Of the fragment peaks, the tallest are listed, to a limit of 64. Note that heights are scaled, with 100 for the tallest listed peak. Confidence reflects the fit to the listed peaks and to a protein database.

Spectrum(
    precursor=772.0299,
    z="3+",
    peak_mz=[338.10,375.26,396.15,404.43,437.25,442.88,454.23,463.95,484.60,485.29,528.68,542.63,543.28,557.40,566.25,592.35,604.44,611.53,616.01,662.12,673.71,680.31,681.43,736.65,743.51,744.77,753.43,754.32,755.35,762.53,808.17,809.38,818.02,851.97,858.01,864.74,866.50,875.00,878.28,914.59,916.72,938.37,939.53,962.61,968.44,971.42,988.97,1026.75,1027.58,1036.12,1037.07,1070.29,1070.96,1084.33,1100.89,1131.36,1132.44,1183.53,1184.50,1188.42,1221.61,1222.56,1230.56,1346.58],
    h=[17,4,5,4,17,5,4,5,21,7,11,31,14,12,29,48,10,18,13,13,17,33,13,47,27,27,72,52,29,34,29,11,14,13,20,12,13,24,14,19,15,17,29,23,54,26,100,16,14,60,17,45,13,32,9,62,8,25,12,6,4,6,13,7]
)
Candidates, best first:
* LH(+57.02)FQMEQIVYC(+57.02)QDQVYR (50%)
* LHFQM(+57.02)EQIVYC(+57.02)QDQVYR (10%)
* LHFQME(+57.02)QIVYC(+57.02)QDQVYR (5%)
The peaks do not settle the modification site.
Measured neutral mass: 2313.068 Da
Interpreted peaks (first sequence): 338.10 y2, 437.25 y3, 542.63 b8(2+), 557.40 y8-18(2+), 566.25 y8(2+) or b4-17, 592.35 b9(2+), 616.01 y9(2+), 673.71 b10(2+), 680.31 y5, 681.43 y5 M+1, 736.65 y11(2+), 744.77 b11-18(2+), 808.17 y6, 818.02 b12(2+), 866.50 y13(2+) or b13-18(2+), 939.53 b14(2+), 968.44 y7, 971.42 b7, 988.97 b15(2+), 1070.29 b16(2+), 1084.33 b8, 1100.89 y16(2+), 1131.36 y8, 1132.44 y8 M+1, 1183.53 b9, 1184.50 b9 M+1, 1230.56 y9, 1346.58 b10

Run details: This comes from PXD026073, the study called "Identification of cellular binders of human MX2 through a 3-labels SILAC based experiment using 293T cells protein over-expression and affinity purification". Organism of origin: Homo sapiens. SILAC-labelled 293T cells transfected with tagged constructs; streptavidin affinity purification; pooled samples on SDS-PAGE, in-gel trypsin digestion; nanoLC C18 reversed phase, Orbitrap Velos Pro, data-dependent Top20 CID. Recorded for this sample: strain: 293T; material: cell lysate; extract: streptavidin affinity purification. The protease here was trypsin. Note that the instrument was LTQ Orbitrap Velos. Low-resolution MS/MS; allow 0.5 m/z on fragment masses.